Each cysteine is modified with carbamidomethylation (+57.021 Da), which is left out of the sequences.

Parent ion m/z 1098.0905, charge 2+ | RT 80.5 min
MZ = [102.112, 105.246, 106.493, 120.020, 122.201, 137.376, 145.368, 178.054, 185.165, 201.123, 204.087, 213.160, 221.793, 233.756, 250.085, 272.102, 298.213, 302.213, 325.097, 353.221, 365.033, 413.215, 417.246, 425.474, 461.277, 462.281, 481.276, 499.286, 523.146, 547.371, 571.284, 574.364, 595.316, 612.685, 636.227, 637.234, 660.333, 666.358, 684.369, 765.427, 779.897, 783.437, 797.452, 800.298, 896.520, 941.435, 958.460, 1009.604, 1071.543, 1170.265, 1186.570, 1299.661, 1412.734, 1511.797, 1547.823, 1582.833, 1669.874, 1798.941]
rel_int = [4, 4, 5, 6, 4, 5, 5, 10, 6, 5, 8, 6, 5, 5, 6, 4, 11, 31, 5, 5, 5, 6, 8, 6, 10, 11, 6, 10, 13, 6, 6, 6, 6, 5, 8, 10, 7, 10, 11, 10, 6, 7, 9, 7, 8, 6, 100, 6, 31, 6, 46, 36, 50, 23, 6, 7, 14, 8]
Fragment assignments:
y4: 417.246
y7: 660.333
y10: 958.460
y11: 1071.543
y12: 1186.570
y13: 1299.661
y14: 1412.734
y15: 1511.797
y16: 1582.833
y17: 1669.874
b2: 213.160
b8: 684.369
b9: 783.437
b10: 896.520
b11: 1009.604
y2-NH3: 201.123
y10-NH3: 941.435
b7-H2O: 595.316
b8-H2O: 666.358
b9-H2O: 765.427
a2: 185.165
Proposed peptides: {"LVGQGASAVLLDLPNSGGEAQAK": "99%"}
Modifications: none
Monoisotopic mass: 2194.1594 Da
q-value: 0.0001
Protein's organism: Homo sapiens

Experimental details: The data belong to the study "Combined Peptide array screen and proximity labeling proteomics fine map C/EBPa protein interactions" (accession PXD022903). The sample was obtained from Homo sapiens. Recorded for this sample: strain: NB4; material: cells; genotype: BirA* ligase only (control); extract: neutravidin pulldown of biotinylated proteins; method: BioID, label-free DDA, Q Exactive HF-X. Proteins were cut into peptides with trypsin. Which fragmentation method? HCD.